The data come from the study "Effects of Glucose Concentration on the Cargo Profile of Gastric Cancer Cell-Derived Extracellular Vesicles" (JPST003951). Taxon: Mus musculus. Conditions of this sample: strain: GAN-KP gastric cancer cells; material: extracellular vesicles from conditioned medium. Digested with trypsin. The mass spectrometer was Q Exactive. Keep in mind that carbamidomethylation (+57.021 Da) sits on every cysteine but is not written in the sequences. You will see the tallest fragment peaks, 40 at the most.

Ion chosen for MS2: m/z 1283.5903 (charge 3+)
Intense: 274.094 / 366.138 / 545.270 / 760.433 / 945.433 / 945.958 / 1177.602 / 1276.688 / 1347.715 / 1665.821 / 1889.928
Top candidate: DGAESAILANCHFDSVANSPGASDDAVSCAVMLEVLR
Estimated confidence: 0.60
Not ruled out: another sequence or form [0.40]
Measured neutral mass: 3847.749 Da
Peak annotations:
  760.43 y6
  1177.60 y10
  1276.69 y11
  1347.72 y12
  1889.93 y18